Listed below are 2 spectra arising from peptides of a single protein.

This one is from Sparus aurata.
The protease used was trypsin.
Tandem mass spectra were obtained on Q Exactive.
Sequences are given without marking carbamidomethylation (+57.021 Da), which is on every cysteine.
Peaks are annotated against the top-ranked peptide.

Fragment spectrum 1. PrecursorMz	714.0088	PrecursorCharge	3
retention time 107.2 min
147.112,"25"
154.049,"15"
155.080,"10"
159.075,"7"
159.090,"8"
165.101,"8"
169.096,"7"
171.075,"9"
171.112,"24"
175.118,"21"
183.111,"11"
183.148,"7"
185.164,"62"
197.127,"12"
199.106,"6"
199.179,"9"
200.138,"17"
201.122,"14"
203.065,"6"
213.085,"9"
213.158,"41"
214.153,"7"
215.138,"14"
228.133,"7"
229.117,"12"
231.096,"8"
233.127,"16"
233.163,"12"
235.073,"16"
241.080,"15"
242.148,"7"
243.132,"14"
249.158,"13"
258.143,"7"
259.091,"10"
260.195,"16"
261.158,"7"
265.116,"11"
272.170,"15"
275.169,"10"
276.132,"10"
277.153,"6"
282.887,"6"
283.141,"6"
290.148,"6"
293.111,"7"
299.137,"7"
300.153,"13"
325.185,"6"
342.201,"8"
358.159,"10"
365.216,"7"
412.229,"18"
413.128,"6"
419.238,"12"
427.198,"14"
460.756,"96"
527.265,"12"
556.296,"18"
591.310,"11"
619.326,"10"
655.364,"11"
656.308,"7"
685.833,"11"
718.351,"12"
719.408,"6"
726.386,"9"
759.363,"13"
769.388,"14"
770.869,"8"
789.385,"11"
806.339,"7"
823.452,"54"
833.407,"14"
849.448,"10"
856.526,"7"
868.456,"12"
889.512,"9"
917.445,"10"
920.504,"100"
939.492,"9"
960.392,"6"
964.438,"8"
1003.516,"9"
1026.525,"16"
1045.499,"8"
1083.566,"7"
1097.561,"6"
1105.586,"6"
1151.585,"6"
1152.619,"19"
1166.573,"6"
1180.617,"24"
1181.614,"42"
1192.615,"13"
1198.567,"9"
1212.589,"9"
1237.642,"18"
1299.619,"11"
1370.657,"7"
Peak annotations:
  175.118 y1+ +R
  272.170 y2+ +P
  419.238 y3+ +F
  556.296 y4+ +H
  655.364 y5+ +V
  823.452 y7+ +PA
  412.229 y7++
  920.504 y8+ +P
  460.756 y8++
  1083.566 y9+ +Y
  1180.617 y10+ +P
  1237.642 y11+ +G
  619.326 y11++
  770.869 y14++ +GDM
  964.438 y17++ +EEE
  213.158 b2+ +VL
  342.201 b3+ +E
  960.392 b9+
  185.164 a2+
  365.216 internal PPAV
Matches:
#1 VLEEEGDMGPYPPAVHFPR (prob. 99%)

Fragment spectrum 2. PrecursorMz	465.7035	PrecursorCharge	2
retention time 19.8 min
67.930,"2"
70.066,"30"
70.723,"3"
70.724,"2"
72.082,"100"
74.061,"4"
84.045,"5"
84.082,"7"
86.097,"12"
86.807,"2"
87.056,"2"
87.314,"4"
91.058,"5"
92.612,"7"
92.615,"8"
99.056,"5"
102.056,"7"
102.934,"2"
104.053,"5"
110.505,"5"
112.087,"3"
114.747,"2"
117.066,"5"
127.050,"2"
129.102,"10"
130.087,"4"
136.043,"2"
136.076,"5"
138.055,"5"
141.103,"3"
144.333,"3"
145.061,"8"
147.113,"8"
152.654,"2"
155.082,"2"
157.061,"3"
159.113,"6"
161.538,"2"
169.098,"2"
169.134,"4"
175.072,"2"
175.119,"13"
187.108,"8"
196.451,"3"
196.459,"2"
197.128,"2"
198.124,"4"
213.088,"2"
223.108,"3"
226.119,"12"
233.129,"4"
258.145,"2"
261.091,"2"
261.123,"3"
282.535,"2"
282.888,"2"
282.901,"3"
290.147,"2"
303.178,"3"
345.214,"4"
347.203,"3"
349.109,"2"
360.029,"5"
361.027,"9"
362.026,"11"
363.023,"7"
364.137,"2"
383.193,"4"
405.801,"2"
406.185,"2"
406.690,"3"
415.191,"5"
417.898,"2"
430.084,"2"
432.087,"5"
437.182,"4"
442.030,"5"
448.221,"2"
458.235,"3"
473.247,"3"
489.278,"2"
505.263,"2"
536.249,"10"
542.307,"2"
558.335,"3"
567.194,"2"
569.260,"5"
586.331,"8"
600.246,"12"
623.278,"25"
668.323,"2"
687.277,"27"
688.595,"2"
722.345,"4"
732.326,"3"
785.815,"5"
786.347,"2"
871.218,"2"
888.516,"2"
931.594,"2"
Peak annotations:
  175.119 y1+ +R
  290.147 y2+ +D
  437.182 y3+ +M[Oxidation]
  600.246 y4+ +Y
  687.277 y5+ +S
  786.347 y6+ +V
  145.061 b2+ +GS
  536.249 y4-CH4SO+
  623.278 y5-CH4SO+
  722.345 y6-CH4SO+
  127.050 b2-H2O+
  226.119 b3-H2O+
  117.066 a2+
  72.082 imm(V)
  104.053 imm(M)
  112.087 imm(R-NH3)
  136.076 imm(Y)
Matches:
#1 GSVSYM[Oxidation]DR (prob. 99%)

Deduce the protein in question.
Protein phosphatase 1, regulatory subunit 13 like (ppp1r13l, A0A671XLK4).

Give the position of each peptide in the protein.
GSVSYMDR (167-174), VLEEEGDMGPYPPAVHFPR (379-397).

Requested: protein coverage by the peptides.
Residues covered: 27; residues in the protein: 796; coverage: 3%.